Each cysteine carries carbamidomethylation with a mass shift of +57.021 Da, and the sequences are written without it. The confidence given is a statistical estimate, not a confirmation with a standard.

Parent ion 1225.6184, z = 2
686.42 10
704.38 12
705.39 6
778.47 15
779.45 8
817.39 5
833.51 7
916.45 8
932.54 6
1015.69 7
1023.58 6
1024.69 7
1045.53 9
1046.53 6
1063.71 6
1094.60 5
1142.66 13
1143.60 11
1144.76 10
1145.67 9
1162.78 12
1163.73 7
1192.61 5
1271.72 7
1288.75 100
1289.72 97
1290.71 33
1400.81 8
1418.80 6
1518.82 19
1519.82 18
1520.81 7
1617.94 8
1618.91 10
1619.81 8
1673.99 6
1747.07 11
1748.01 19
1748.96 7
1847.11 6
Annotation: [(778.47, "y6"), (1023.58, "y9 +GGM"), (1094.60, "y10 +A"), (1288.75, "y12 +PP"), (1518.82, "y14 +TE"), (1617.94, "y15 +V"), (1747.07, "y16 +E"), (704.38, "b7"), (833.51, "b8 +E"), (932.54, "b9 +V"), (1162.78, "b11 +TE"), (1271.72, "y12-NH3"), (1400.81, "y13-NH3"), (686.42, "b7-H2O"), (1015.69, "b10-H2O"), (705.39, "b7 isotope"), (779.45, "y6 isotope"), (1163.73, "b11 isotope"), (1289.72, "y12 isotope"), (1519.82, "y14 isotope"), (1618.91, "y15 isotope")]
Proposed sequence: YTGGILVEVTEPPAGGMPYKQDK (prob. 90%)
Matched intensity: 68%
Bonds covered: 7 of 22
Species: Cutibacterium granulosum
Measured neutral mass: 2449.222 Da

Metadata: Organism: Cutibacterium granulosum DSM 20700. The proteins had been digested by trypsin. Instrument = Orbitrap Fusion Lumos; fragmentation = CID. Expect fragment mass errors of up to 0.5 m/z.